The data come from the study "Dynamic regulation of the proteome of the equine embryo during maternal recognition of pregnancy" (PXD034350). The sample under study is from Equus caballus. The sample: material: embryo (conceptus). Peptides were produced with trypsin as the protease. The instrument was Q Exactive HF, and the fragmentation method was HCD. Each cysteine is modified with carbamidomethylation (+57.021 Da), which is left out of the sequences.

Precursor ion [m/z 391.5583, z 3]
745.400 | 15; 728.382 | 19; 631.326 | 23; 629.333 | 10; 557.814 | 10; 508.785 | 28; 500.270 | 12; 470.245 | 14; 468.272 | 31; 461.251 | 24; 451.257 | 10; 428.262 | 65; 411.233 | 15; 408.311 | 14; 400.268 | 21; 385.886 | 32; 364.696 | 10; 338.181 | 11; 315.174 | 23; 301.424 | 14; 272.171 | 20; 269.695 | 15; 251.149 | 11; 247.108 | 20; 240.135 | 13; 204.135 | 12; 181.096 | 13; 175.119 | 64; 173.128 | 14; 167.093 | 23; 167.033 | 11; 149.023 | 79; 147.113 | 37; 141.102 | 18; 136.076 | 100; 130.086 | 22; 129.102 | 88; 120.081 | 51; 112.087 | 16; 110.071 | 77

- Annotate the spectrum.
  175.119 (y1 +R); 272.171 (y2 +P); 508.785 (y9^2); 315.174 (b3 +RGT); 428.262 (b4 +L); 745.400 (b7 +PYG); 451.257 (b8^2 +R); 468.272 (y4-NH3); 631.326 (y5-NH3); 500.270 (y9-NH3^2); 411.233 (b4-NH3); 728.382 (b7-NH3); 400.268 (a4); 385.886 (precursor-NH3^3); 112.087 (R-NH3 immonium); 136.076 (Y immonium)

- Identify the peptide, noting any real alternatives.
  RGTLPYGRPR (99%)

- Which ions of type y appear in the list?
  y1, y2 and y9.

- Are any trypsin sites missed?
  1: after R1.

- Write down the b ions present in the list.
  b3, b4, b7 and b8.